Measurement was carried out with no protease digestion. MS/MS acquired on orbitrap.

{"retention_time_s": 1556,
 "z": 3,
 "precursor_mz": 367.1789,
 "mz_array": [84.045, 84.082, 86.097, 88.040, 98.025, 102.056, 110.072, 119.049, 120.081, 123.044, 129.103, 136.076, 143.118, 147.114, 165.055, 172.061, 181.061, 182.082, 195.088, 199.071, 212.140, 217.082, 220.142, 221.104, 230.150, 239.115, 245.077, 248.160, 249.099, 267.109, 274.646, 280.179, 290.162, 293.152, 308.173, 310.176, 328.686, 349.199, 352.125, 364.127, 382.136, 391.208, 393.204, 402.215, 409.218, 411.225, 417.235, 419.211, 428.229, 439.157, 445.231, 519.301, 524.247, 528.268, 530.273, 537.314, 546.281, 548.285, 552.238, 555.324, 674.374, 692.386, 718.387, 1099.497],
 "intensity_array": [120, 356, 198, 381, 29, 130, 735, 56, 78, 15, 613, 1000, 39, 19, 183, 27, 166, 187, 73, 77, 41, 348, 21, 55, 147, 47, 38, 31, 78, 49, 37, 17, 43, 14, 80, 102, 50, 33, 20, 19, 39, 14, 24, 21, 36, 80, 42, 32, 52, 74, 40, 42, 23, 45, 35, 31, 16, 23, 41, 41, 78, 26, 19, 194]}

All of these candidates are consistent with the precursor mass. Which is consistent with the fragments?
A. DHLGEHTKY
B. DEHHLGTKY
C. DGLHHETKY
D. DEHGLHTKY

Answer: D

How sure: high, 99%
Fragment assignments:
84.045 → Imm-E-H2O
84.082 → Imm-K-NH3
86.097 → Imm-L/I
88.040 → a1
102.056 → Imm-E
110.072 → Imm-H
136.076 → Imm-Y
182.082 → y1
195.088 → internal HG
212.140 → internal TK-H2O
217.082 → a2
221.104 → internal HT-H2O
230.150 → internal TK
239.115 → internal HT
245.077 → b2
249.099 → internal EH-H2O
267.109 → internal EH
274.646 → y4++
293.152 → y2-NH3
308.173 → internal HGL
310.176 → y2
364.127 → b3-H2O
382.136 → b3
409.218 → internal GLHT
411.225 → y3
428.229 → y7++
439.157 → b4
445.231 → internal HGLH
524.247 → a5
530.273 → y4-H2O
548.285 → y4
552.238 → b5
718.387 → y6